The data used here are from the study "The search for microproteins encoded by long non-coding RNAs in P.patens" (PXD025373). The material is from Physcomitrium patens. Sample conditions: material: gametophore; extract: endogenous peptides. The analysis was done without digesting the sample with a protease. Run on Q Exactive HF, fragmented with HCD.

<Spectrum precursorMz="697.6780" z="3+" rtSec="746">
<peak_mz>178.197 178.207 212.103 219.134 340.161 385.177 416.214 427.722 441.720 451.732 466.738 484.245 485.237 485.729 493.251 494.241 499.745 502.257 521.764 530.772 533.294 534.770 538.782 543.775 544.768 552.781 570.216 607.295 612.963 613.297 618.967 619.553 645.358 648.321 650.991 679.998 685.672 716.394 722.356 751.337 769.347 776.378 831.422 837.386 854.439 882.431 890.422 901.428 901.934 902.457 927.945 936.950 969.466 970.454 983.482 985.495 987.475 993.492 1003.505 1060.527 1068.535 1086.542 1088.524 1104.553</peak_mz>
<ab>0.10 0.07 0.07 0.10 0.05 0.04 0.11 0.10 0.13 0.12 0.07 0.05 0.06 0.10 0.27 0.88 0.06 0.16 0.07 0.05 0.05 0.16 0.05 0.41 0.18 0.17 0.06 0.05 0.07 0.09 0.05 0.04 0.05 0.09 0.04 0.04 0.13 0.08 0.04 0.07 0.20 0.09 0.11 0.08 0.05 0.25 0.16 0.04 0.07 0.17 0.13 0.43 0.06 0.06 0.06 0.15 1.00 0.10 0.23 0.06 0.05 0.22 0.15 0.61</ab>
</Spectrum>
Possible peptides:
1) KAKDTTADATTPNQDDKALS (secure, 99%)
Modifications: none; Formula: C85H143N25O36; Monoisotopic mass: 2090.0128 Da; Source protein: Uncharacterized protein (LOC112275912, A0A2K1IJ93); Residues: 420-439; Measured neutral mass: 2090.012 Da
Assigned peaks: 219.134 (y2+), 533.294 (y5+), 648.321 (y6+), 776.378 (y7+), 890.422 (y8+), 987.475 (y9+), 494.241 (y9++), 1088.524 (y10+), 544.768 (y10++), 645.358 (b6+), 716.394 (b7+), 831.422 (b8+), 416.214 (b8++), 902.457 (b9+), 451.732 (b9++), 1003.505 (b10+), 502.257 (b10++), 1104.553 (b11+), 552.781 (b11++), 722.356 (b14++), 837.386 (b16++), 901.428 (b17++), 936.950 (b18++), 993.492 (b19++), 969.466 (y9-H2O+), 970.454 (y9-NH3+), 485.237 (y9-H2O++), 485.729 (y9-NH3++), 985.495 (b10-H2O+), 493.251 (b10-H2O++), 1086.542 (b11-H2O+), 543.775 (b11-H2O++), 927.945 (b18-H2O++), 212.103 (internal-PN), 340.161 (internal-PNQ), 570.216 (internal-PNQDD), 901.934 (b17++ M+1)